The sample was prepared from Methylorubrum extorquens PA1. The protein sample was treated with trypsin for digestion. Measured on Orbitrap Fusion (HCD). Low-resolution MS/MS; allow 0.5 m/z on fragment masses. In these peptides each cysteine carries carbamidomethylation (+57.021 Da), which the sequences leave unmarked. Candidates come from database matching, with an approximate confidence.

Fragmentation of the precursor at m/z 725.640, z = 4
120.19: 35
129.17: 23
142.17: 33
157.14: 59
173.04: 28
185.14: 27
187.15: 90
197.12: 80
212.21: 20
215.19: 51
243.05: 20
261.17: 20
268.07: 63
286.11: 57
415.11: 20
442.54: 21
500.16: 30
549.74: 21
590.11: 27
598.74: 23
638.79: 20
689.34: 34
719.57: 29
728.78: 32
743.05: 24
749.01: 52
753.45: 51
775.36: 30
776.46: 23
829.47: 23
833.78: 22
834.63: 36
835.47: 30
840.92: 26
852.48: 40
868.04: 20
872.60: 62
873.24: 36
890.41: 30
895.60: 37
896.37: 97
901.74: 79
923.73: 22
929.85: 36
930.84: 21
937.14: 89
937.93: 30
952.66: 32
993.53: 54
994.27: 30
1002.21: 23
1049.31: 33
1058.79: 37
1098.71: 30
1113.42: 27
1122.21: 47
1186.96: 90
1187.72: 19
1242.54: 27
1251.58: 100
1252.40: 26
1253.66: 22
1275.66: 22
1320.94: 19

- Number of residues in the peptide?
  It contains 25 residues.

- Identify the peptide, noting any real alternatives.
  ITAIEEQEIAGYKLELFVVSFEKDK (0.99)

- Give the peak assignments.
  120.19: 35 immonium F
129.17: 23 y1-18
142.17: 33 unassigned
157.14: 59 unassigned
173.04: 28 unassigned
185.14: 27 unassigned
187.15: 90 a2
197.12: 80 b2-18
212.21: 20 unassigned
215.19: 51 b2
243.05: 20 unassigned
261.17: 20 unassigned
268.07: 63 unassigned
286.11: 57 b3
415.11: 20 unassigned
442.54: 21 unassigned
500.16: 30 unassigned
549.74: 21 y9^2 or b10^2
590.11: 27 unassigned
598.74: 23 unassigned
638.79: 20 unassigned
689.34: 34 unassigned
719.57: 29 unassigned
728.78: 32 unassigned
743.05: 24 unassigned
749.01: 52 unassigned
753.45: 51 y6
775.36: 30 unassigned
776.46: 23 unassigned
829.47: 23 unassigned
833.78: 22 unassigned
834.63: 36 y21^3
835.47: 30 unassigned
840.92: 26 unassigned
852.48: 40 y7
868.04: 20 unassigned
872.60: 62 unassigned
873.24: 36 y14^2
890.41: 30 unassigned
895.60: 37 unassigned
896.37: 97 unassigned
901.74: 79 y15^2 or b16^2
923.73: 22 unassigned
929.85: 36 y24^3
930.84: 21 unassigned
937.14: 89 y16^2
937.93: 30 unassigned
952.66: 32 unassigned
993.53: 54 y17^2
994.27: 30 unassigned
1002.21: 23 unassigned
1049.31: 33 unassigned
1058.79: 37 unassigned
1098.71: 30 y9 or b10
1113.42: 27 unassigned
1122.21: 47 y19^2
1186.96: 90 y20^2
1187.72: 19 unassigned
1242.54: 27 unassigned
1251.58: 100 y21^2
1252.40: 26 unassigned
1253.66: 22 unassigned
1275.66: 22 unassigned
1320.94: 19 unassigned

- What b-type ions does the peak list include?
  b2 and b3.

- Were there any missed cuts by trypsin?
  2, namely after K13 and K23.